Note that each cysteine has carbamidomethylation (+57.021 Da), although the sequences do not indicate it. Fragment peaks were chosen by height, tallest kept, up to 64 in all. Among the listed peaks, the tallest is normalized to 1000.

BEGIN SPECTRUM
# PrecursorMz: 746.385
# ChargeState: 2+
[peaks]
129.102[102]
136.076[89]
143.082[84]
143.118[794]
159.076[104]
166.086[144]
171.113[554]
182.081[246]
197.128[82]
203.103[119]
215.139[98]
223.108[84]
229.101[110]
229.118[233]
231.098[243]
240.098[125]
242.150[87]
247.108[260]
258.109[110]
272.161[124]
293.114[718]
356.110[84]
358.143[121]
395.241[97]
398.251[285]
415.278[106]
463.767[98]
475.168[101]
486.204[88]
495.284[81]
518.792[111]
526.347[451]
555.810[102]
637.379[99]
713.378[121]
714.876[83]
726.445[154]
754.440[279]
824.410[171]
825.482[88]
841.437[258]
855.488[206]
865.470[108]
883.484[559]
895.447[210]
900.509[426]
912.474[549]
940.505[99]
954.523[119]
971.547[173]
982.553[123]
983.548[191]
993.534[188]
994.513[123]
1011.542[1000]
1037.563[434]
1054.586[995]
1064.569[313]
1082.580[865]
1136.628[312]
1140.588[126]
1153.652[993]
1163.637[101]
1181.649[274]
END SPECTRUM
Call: AVARKPMEQAVEY [99%]
Modified residues: none | Molecular formula: C65H106N18O20S | Source protein: Alcohol dehydrogenase 1 (adh-1, Q17334) | Position in protein: 248-260 | Species: Caenorhabditis elegans | Precursor neutral mass: 1490.755 Da | Stretches of unproven order: A1-V2, P6-M7
Peak annotations:
182.081	y1
171.113	b2
242.150	b3
398.251	b4
526.347	b5
754.440	b7
883.484	b8
1011.542	b9
1082.580	b10
1181.649	b11
293.114	y2-18
865.470	b8-18
993.534	b9-18
994.513	b9-17
1064.569	b10-18
1163.637	b11-18
143.118	a2
726.445	a7
855.488	a8
983.548	a9
1054.586	a10
1153.652	a11
229.101	PM internal
229.118	VE internal
240.098	EQ-18 internal
258.109	EQ internal
358.143	PME internal
486.204	PMEQ internal
136.076	immonium Y

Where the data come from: The biological source of the sample is Caenorhabditis elegans. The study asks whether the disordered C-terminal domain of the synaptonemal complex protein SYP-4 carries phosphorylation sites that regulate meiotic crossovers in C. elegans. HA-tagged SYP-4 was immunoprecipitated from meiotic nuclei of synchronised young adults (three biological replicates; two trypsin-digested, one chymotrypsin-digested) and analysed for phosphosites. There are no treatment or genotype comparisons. Sample conditions: strain: syp-4::ha(ie29); gfp::cosa-1(meIs8); genotype: HA-tagged SYP-4, GFP-tagged COSA-1; material: meiotic nuclei from germline; time: young adult (48 hours after L1); medium: peptone-enriched nematode growth medium with E. coli OP50; treatment: bait: anti-HA antibody (SYP-4::HA); extract: anti-HA immunoprecipitation, in-gel digestion. Proteins were digested with chymotrypsin.